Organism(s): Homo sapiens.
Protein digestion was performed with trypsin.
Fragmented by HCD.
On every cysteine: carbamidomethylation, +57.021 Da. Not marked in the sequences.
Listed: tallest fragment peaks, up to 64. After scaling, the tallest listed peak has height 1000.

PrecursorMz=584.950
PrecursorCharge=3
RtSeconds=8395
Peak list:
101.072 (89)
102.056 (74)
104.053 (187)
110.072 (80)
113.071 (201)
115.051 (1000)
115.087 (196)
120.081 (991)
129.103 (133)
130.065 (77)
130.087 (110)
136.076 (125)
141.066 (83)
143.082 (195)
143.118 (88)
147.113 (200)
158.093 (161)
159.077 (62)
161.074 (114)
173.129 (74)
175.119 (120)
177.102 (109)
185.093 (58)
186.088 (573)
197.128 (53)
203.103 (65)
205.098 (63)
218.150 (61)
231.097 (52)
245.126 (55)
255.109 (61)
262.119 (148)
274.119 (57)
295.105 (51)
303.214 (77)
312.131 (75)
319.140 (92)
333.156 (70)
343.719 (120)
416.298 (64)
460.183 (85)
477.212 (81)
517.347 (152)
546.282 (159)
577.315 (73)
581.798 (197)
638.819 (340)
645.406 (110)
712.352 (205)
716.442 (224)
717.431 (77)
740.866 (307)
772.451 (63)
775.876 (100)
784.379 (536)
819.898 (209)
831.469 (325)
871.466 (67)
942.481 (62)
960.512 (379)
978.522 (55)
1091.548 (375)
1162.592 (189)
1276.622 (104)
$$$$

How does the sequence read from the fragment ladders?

At charge 3+, a precursor m/z of 584.950 gives a neutral mass of 1751.828 Da.

y ions in order from the C-terminus, measured from water plus a proton (19.018):
y1 147.113: +128.095 = K
y2 303.214: +156.101 = R
y3 416.298: +113.084 = L/I
y4 517.347: +101.049 = T
y5 645.406: +128.059 = Q
y6 716.442: +71.036 = A
y7 831.469: +115.027 = D
y8 960.512: +129.043 = E
y9 1091.548: +131.036 = M
y10 1162.592: +71.044 = A
y11 1276.622: +114.030 = N
Gap from the last y ion to MH+: 476.21 = a gap, left open

b ladder, read from the N-terminal end, beginning with a proton (1.007):
b? 115.051: +114.044 = tentatively N, or G + G
b? 186.088: +71.037 = A
b? 477.212: +291.124 = maybe Q + Y; order not shown

That gives {114.044}A{291.124}NAMEDAQTLRK; these steps do not settle the rest. Each L may be isoleucine.

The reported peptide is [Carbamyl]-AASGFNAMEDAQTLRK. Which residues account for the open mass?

114.044: [Carbamyl]-A, 114.043 by calculation
291.124: SGF, 291.122 by calculation
The peptide's calculated mass is 1751.826 Da.

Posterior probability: 99%
Interpreted peaks: {"imm(Q)": 101.072, "imm(E)": 102.056, "imm(M)": 104.053, "b1": 115.051, "imm(F)": 120.081, "y1-H2O": 129.103, "y1-NH3": 130.087, "internal AS-H2O": 141.066, "y1": 147.113, "a2": 158.093, "internal AS": 159.077, "internal GF-CO": 177.102, "b2": 186.088, "internal GF": 205.098, "a3": 245.126, "b3-H2O": 255.109, "internal FN": 262.119, "y2": 303.214, "b4-H2O": 312.131, "internal GFN": 319.140, "internal FNA": 333.156, "y3": 416.298, "b5": 477.212, "y4": 517.347, "y9++": 546.282, "y10++": 581.798, "y11++": 638.819, "y5": 645.406, "y12++": 712.352, "y6": 716.442, "y13++": 740.866, "y14-NH3++": 775.876, "y14++": 784.379, "y15++": 819.898, "y7": 831.469, "y8": 960.512, "y9": 1091.548, "y10": 1162.592, "y11": 1276.622}